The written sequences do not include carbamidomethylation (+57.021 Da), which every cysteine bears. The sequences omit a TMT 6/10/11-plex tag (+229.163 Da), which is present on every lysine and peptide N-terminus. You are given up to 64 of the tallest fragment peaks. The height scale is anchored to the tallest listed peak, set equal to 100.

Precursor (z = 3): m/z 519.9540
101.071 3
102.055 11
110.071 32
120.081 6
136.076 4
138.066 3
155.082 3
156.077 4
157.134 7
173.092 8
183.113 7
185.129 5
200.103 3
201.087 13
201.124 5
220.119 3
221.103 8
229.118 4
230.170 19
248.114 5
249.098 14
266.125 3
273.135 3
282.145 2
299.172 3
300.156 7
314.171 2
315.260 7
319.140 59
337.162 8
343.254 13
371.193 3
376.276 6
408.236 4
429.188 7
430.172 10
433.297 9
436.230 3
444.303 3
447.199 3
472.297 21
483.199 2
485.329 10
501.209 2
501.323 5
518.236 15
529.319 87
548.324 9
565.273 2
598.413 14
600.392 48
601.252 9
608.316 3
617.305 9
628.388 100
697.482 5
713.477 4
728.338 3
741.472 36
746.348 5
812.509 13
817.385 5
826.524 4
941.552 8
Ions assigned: 319.140 -> y2 +HY; 447.199 -> y3 +Q; 518.236 -> y4 +A; 617.305 -> y5 +V; 746.348 -> y6 +E; 817.385 -> y7 +A; 343.254 -> b1 +L; 472.297 -> b2 +E; 529.319 -> b3 +G; 628.388 -> b4 +V; 741.472 -> b5 +L; 812.509 -> b6 +A; 941.552 -> b7 +E; 429.188 -> y3-H2O; 430.172 -> y3-NH3; 501.209 -> y4-NH3; 728.338 -> y6-H2O; 315.260 -> a1; 444.303 -> a2; 501.323 -> a3; 600.392 -> a4; 713.477 -> a5; 157.134 -> int. LA-CO; 173.092 -> int. AE-CO; 185.129 -> int. LA; 200.103 -> int. AQ; 201.087 -> int. AE; 201.124 -> int. EV-CO; 229.118 -> int. EV; 266.125 -> int. QH; 282.145 -> int. AEV-H2O; 299.172 -> int. VAQ; 300.156 -> int. AEV; 314.171 -> int. LAE; 337.162 -> int. AQH; 371.193 -> int. AEVA; 436.230 -> int. VAQH; 101.071 -> imm(Q); 102.055 -> imm(E); 110.071 -> imm(H); 136.076 -> imm(Y); 230.170 -> cleaved tag
Candidate sequences:
1) LEGVLAEVAQHY (prob. 99%)
Molecular formula: C68[13C]4H113N16[15N]O21
Monoisotopic mass: 1556.8401 Da
Precursor mass error: +0.0 ppm
Matched intensity: 82%
Bond coverage: 10 of 11
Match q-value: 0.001
Protein match: Ras GTPase-activating-like protein IQGAP1 (IQGAP1, P46940)
Observed mass: 1556.840 Da
Peptide ends: one end was not made by the enzyme
Residues whose order the peaks leave open: H11-Y12

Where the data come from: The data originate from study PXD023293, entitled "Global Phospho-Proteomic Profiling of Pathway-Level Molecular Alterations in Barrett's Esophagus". The sample originates from Homo sapiens. Recorded for this sample: material: esophageal biopsy; multiplexed: Barrett's esophagus, paired adjacent normal and non-Barrett's control biopsies. Proteins were subjected to digestion with trypsin. What were the spectra measured on? Q Exactive HF-X. Multiply charged fragments may be listed at their singly charged m/z, since the data were charge-deconvoluted.